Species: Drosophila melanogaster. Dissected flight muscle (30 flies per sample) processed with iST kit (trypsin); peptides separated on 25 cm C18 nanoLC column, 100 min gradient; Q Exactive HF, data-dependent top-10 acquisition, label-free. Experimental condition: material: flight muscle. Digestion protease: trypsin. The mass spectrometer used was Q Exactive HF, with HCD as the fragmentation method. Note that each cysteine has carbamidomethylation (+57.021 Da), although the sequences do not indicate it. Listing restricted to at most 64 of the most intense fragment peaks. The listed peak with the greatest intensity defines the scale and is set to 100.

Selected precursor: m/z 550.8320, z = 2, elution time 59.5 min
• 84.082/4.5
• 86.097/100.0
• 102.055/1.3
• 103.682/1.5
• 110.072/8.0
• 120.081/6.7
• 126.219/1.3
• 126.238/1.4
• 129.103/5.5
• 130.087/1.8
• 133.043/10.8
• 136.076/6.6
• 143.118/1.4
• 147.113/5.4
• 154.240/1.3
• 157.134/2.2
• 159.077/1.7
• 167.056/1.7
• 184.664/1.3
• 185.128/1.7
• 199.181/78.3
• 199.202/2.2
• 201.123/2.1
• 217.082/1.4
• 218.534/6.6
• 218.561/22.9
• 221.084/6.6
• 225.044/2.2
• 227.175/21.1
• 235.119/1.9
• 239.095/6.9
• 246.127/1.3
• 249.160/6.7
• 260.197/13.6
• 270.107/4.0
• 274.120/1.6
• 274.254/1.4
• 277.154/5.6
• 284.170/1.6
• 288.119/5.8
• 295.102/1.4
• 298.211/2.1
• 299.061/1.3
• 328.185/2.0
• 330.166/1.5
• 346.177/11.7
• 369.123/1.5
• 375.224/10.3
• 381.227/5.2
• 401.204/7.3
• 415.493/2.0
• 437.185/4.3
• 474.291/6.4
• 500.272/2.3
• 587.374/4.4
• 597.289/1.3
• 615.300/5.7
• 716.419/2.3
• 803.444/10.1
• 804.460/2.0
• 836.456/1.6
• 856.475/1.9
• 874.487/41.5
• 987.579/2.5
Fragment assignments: 86.097 = immonium L/I | 199.181 = a2 | 874.487 = y8 | 227.175 = b2 | 260.197 = y2 | 375.224 = y3 | 803.444 = y7 | 401.204 = int IASE | 474.291 = y4 | 288.119 = int ASE | 129.103 = y1-H2O | 147.113 = y1 | 84.082 = immonium K-NH3 | 587.374 = y5 | 270.107 = int ASE-H2O | 987.579 = y9 | 716.419 = y6 | 157.134 = int IA-CO | 298.211 = b3 | 328.185 = int LVD | 856.475 = y8-H2O | 130.087 = y1-NH3 | 159.077 = int AS | 185.128 = int IA | 330.166 = int SEL | 217.082 = int SE | 102.055 = immonium E
Suggested sequence: LIASELVDLK (99%)
Modifications: none
Calculated monoisotopic mass: 1099.6489 Da
Error: +0.5 ppm
Matched intensity: 69%
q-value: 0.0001
Protein: Isoleucine--tRNA ligase, cytoplasmic (IleRS, Q8MSW0)
Organism: Drosophila melanogaster